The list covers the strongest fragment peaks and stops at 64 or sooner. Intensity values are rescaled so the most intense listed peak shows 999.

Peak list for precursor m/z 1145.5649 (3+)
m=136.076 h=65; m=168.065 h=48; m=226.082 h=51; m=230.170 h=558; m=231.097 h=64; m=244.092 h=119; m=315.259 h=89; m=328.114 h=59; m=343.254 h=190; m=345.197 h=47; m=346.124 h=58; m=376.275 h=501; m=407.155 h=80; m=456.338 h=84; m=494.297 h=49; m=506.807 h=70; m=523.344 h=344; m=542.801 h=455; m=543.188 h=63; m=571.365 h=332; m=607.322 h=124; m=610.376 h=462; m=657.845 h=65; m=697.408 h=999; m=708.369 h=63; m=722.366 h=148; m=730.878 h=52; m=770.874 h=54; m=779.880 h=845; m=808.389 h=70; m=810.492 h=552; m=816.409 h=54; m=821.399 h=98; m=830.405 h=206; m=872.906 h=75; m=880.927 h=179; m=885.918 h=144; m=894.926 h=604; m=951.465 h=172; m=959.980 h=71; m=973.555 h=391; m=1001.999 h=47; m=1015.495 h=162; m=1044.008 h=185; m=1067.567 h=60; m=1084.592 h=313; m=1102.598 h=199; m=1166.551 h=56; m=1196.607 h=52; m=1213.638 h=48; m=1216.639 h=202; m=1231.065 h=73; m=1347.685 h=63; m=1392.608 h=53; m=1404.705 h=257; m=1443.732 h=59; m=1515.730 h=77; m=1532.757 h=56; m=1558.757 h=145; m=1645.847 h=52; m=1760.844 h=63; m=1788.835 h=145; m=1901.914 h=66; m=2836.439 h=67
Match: [TMT6plex]-LLDRNQDETEDTELQGMNEYLSSFK[TMT6plex] with an M+1 precursor, good
Molecular formula: C141[13C]8H235N35[15N]2O53S
Calculated monoisotopic mass: 3432.6761 Da
Bond coverage: 21 of 24
Observed mass: 3433.673 Da (M+1 peak)
Fragment matches: 136.076 Imm-Y, 230.170 tag ion, 231.097 int ET, 244.092 int QD, 315.259 a1, 328.114 int DET-18, 343.254 b1, 346.124 int DET, 376.275 y1, 407.155 int NEY, 456.338 b2, 523.344 y2, 542.801 b7(2+), 571.365 b3, 607.322 b8(2+), 610.376 y3, 657.845 b9(2+), 697.408 y4, 722.366 b10(2+), 770.874 b11-18(2+), 779.880 b11(2+), 810.492 y5, 821.399 b12-18(2+), 830.405 b12(2+), 885.918 b13-18(2+), 894.926 b13(2+), 951.465 b14(2+), 973.555 y6, 1015.495 b15(2+), 1044.008 b16(2+), 1067.567 b7-17, 1084.592 b7, 1102.598 y7, 1166.551 b18(2+), 1196.607 b8-17, 1213.638 b8, 1216.639 y8, 1231.065 b19(2+), 1347.685 y9, 1404.705 y10, 1443.732 b10, 1515.730 y11-17, 1532.757 y11, 1558.757 b11, 1645.847 y12, 1760.844 a13, 1788.835 b13, 1901.914 b14

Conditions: In terms of species, the sample is from Homo sapiens. The digest was prepared with trypsin. Fragmentation by HCD; spectra measured on Q Exactive.